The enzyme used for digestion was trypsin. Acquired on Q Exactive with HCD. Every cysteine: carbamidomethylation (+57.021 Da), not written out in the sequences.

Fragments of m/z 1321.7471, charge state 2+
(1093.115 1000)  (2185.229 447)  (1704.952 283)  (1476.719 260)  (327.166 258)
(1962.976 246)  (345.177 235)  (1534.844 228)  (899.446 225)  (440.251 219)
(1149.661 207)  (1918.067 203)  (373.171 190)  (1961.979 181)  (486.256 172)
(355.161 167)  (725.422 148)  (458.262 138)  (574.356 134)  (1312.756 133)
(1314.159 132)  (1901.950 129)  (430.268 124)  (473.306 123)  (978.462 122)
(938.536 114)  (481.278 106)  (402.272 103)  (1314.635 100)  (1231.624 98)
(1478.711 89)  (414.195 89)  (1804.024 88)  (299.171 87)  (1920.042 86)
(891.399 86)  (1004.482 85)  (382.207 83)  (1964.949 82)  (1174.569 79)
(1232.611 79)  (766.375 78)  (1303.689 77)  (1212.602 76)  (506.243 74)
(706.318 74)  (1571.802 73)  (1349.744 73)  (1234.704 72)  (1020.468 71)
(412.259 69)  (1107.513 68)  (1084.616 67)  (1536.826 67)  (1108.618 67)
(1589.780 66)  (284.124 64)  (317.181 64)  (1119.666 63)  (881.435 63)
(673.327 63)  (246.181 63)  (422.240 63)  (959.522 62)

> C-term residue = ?
Lysine, i.e. K.

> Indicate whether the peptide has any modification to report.
None.

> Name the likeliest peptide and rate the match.
GTSVLPGINVGIGKDDTLFALTAGVVK
Match probability: 99%
Not ruled out: none

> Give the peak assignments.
{"1093.115": "y22^2", "2185.229": "y22", "1704.952": "y17", "327.166": "b4-18", "345.177": "b4", "1534.844": "y15", "440.251": "b5-18", "1149.661": "y23^2", "1918.067": "y19", "725.422": "b8", "458.262": "b5", "574.356": "y6", "430.268": "a5", "473.306": "y5", "938.536": "b10", "481.278": "int. PGINV", "402.272": "y4", "1804.024": "y18", "382.207": "int. PGIN", "1349.744": "y13", "1234.704": "y12", "1084.616": "y22-17^2", "317.181": "a4", "1119.666": "y11", "246.181": "y2", "959.522": "y19^2"}